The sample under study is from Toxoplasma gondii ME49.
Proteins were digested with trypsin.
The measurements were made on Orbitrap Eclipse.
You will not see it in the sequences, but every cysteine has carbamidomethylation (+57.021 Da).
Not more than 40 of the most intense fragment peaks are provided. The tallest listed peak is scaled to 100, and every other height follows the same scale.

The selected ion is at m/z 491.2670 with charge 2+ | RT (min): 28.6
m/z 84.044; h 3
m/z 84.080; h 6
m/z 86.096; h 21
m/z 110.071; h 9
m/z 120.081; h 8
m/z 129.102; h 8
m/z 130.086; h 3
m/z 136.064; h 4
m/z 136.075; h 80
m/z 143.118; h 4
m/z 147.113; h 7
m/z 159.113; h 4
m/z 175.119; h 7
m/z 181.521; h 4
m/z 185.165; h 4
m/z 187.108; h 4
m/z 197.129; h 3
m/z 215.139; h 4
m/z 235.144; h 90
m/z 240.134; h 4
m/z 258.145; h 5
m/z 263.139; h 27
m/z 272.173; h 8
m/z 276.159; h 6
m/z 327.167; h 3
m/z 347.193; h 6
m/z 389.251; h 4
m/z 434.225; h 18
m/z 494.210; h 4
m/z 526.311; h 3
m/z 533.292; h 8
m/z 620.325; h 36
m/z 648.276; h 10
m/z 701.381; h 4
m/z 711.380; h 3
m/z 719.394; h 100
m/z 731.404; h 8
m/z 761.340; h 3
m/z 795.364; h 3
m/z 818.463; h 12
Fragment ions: y1 = 147.113; y2 = 276.159; y3 = 347.193; y4 = 434.225; y5 = 533.292; y6 = 620.325; y7 = 719.394; y8 = 818.463; b2 = 263.139; y1-H2O = 129.102; y1-NH3 = 130.086; y2-H2O = 258.145; y7-H2O = 701.381; a2 = 235.144; internal VS-CO = 159.113; internal VS = 187.108; imm(E-H2O) = 84.044; imm(K-NH3) = 84.080; imm(Y) = 136.075
Peptide: YVVSVSAEK
Assignment confidence: 0.99
Theoretical neutral mass: 980.5179 Da
Mass error: +1.6 ppm
Backbone bonds with an ion: 8 of 8
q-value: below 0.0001
Precursor neutral mass: 980.519 Da
Order not fixed by the main ion series: none